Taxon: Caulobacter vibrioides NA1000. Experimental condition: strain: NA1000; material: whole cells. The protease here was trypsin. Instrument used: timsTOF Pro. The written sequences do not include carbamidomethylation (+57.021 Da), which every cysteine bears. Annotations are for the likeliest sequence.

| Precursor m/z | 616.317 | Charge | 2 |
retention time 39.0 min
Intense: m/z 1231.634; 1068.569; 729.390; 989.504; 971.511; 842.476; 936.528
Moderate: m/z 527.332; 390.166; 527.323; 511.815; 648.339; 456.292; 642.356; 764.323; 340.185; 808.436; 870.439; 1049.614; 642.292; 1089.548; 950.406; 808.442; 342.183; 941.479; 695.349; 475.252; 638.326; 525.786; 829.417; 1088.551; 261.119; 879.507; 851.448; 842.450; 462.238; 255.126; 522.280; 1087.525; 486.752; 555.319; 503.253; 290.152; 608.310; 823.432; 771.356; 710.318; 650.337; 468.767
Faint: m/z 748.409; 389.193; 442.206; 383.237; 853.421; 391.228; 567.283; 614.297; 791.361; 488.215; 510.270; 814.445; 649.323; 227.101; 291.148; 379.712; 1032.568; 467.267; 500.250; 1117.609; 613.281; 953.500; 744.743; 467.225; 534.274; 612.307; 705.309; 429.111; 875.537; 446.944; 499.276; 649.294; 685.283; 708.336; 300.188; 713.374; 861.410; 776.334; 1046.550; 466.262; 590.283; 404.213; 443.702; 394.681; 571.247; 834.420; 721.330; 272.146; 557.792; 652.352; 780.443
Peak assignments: 456.292 y4, 527.332 y5 +A, 642.356 y6 +D, 729.390 y7 +S, 842.476 y8 +I, 971.511 y9 +E, 1068.569 y10 +P, 261.119 b2 +YP, 390.166 b3 +E, 503.253 b4 +I, 590.283 b5 +S, 705.309 b6 +D, 776.334 b7 +A, 953.500 y9-H2O, 525.786 y10-H2O++, 475.252 a4, 1231.634 p, 340.185 int(PEI), 613.281 int(PEISDA)
Likeliest peptide: YPEISDAPLAR
Certainty: 0.99
PTMs: none; Bonds covered: 7 of 10; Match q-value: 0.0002; Protein match: NAD-specific glutamate dehydrogenase GdhZ (gdhZ, A0A0H3C571); Taxon: Caulobacter vibrioides; Neutral mass: 1230.619 Da; Termini: one end was not made by the enzyme; Order not shown by the fragments: P8-R11